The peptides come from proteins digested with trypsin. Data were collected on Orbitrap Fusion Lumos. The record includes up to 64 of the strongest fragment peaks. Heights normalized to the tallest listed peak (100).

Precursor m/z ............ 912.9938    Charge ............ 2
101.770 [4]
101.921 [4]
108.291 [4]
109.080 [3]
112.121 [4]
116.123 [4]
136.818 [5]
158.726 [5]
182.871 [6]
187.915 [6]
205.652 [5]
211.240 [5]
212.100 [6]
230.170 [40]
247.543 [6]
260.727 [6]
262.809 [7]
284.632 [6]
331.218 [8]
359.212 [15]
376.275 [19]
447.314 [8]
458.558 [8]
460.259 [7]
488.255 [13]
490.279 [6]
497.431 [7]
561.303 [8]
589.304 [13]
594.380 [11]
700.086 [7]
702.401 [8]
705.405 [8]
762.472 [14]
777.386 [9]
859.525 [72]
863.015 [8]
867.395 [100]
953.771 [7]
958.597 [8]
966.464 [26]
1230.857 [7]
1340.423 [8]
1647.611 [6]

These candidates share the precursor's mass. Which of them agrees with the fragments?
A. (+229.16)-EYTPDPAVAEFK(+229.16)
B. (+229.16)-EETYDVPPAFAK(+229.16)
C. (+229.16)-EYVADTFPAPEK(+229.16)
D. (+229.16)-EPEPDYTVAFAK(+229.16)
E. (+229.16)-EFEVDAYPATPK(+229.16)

B. Matches (b and y ions) = 2 for A, 11 for B, 2 for C, 4 for D and 2 for E.

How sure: 99%
Ions assigned: 230.170 intact tag; 331.218 a1+; 359.212 b1+; 376.275 y1+; 447.314 y2+; 460.259 a2+; 488.255 b2+; 561.303 a3+; 589.304 b3+; 594.380 y3+; 762.472 y5+; 859.525 y6+; 867.395 b5+; 958.597 y7+; 966.464 b6+